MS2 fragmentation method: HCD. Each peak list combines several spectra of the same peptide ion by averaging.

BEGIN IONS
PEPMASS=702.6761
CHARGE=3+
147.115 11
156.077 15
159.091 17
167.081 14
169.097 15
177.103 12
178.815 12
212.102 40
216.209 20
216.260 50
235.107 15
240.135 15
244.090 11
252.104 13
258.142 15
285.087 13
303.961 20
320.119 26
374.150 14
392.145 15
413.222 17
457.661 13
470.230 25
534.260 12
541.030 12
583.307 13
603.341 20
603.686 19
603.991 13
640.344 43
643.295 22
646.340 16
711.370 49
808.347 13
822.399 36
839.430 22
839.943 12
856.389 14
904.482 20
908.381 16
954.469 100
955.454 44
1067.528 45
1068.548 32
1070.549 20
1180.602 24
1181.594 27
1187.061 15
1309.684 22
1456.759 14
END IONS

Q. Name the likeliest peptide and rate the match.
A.
- GTATGFDFELIDQAGLGHEK (very strong, 99%)

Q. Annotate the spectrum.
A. y_1 (147.115), b_3-H2O (212.102), DQ internal (244.090), y_2-H2O (258.142), GFD internal (320.119), DFE internal (392.145), y_3 (413.222), y_4 (470.230), y_10²⁺ (534.260), y_5 (583.307), y_6 (640.344), y_12-H2O²⁺ (646.340), y_7 (711.370), y_8-NH3 (822.399), y_8 (839.430), b_9-H2O (908.381), y_9 (954.469), y_10 (1067.528), y_10 M+1 (1068.548), y_11 (1180.602), y_11 M+1 (1181.594), y_12 (1309.684), y_13 (1456.759)

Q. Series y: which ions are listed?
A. y1, y3, y4, y5, y6, y7, y8, y9, y10, y11, y12 and y13.